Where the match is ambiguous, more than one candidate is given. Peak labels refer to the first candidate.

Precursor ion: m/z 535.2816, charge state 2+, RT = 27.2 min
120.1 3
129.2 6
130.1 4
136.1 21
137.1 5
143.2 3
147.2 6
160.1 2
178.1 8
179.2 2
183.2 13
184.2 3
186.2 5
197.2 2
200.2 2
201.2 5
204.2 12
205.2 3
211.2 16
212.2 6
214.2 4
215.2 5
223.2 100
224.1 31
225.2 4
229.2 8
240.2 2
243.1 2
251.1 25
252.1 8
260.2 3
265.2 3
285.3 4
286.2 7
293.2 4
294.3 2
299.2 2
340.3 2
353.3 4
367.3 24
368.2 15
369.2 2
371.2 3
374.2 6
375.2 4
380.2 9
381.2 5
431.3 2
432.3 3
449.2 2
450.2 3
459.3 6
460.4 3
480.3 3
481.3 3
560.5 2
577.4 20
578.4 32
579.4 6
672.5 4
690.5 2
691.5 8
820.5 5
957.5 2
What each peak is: 147.2 is y1, 204.2 is y2, 367.3 is y3, 480.3 is y4, 577.4 is y5, 690.5 is y6, 251.1 is b2, 380.2 is b3, 129.2 is y1-H2O, 186.2 is y2-H2O, 672.5 is y6-H2O, 223.2 is a2, 136.1 is imm Y
Potential peptides:
  SYEIPLYGK	0.99
PTMs: none; Intensity explained: 45%; Backbone bonds with an ion: 7 of 8; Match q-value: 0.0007; Species: Apis mellifera; Order not fixed by the main ion series: S1-Y2

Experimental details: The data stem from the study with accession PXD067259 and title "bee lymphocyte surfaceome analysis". Taxon: Apis mellifera. The sample: material: hemocytes; extract: cell-surface tryptic shaving peptides. Peptides were produced with trypsin as the protease. MS instrument: Orbitrap Exploris 240 | fragmentation: HCD. Expect fragment mass errors of up to 0.5 m/z.